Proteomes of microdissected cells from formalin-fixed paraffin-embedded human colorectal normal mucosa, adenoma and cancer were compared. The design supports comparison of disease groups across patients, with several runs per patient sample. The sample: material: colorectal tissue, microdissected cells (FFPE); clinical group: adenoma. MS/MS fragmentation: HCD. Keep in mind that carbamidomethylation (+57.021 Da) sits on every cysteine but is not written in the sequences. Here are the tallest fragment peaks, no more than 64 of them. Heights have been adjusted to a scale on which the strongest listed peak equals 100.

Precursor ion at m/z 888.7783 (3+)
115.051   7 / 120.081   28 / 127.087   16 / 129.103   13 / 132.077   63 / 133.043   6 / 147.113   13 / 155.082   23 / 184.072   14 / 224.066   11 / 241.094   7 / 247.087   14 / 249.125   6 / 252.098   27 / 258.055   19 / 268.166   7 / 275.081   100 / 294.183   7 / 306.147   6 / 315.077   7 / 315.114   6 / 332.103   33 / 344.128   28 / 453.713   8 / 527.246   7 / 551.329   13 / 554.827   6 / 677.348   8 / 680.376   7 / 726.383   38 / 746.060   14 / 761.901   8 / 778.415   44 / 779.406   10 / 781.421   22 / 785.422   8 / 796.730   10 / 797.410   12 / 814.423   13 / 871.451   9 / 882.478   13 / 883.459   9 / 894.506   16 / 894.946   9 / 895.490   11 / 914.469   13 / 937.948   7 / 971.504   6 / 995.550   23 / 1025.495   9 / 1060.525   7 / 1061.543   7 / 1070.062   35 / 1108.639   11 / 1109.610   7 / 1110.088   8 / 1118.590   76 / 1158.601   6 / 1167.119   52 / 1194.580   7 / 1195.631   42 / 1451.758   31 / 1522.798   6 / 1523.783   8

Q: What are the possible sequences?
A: NCGPPPTLSFAAPMDITLTETRFK (almost certain, 99%)

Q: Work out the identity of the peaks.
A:
ion	m/z
imm F	120.081
int GP-CO	127.087
y1-H2O	129.103
imm C(cam)	133.043
y1	147.113
int GP	155.082
a2	247.087
b2-NH3	258.055
b2	275.081
y2	294.183
int SFA	306.147
b3-NH3	315.077
int CGP	315.114
b3	332.103
int PMD	344.128
y4	551.329
y9++	554.827
y5	680.376
y12++	726.383
y13++	761.901
y21+++	778.415
y6	781.421
y7	894.506
y16++	914.469
y8	995.550
y19-NH3++	1061.543
y19++	1070.062
y9	1108.639
y20++	1118.590
y21-NH3++	1158.601
y21++	1167.119
y22++	1195.631
y12	1451.758
y13	1522.798